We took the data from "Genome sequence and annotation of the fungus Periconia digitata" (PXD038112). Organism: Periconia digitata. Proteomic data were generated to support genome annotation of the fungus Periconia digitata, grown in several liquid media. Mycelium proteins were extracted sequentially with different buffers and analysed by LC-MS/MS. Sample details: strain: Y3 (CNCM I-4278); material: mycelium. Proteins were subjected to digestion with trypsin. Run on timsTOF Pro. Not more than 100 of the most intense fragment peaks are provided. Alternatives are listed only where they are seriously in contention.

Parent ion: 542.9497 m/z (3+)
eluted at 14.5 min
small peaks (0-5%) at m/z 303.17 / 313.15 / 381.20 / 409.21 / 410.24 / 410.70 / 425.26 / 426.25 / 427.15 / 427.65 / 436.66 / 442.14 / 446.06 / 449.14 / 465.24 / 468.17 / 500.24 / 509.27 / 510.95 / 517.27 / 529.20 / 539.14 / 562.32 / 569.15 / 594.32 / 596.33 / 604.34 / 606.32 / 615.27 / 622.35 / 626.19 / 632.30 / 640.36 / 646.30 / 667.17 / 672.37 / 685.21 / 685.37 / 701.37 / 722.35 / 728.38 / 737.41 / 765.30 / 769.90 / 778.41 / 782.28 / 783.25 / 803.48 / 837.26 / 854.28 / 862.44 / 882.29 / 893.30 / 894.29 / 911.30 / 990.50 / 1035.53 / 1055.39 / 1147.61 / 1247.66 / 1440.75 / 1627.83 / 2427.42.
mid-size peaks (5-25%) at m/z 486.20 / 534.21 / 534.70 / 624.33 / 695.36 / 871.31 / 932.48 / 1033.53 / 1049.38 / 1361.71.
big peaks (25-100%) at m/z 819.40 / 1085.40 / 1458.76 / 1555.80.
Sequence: APPNTITIPC(cam)HHIR (prob. 0.99)
Elemental formula: C71H115N23O19S; Calculated monoisotopic mass: 1625.8460 Da; Mass error: -11.5 ppm; Backbone bonds with an ion: 10 of 13; Protein match: Translation initiation factor 5A-like N-terminal domain-containing protein (PDIGIT_LOCUS13997, A0A9W4UTE0); Protein's organism: Periconia digitata; Specificity: one end was not made by the enzyme; Residues the ladder does not order: T5-I6, H12-R14
Matched peaks:
int(PNT)	313.15
y3	425.26
y8++	517.27
y4	562.32
b6	594.32
y10++	624.33
int(PNTITI)	640.36
b7	695.36
y5	722.35
y13-NH3++	769.90
y13++	778.41
y6	819.40
y7	932.48
y8	1033.53
y10	1247.66
y11	1361.71
y12-H2O	1440.75
y12	1458.76
y13	1555.80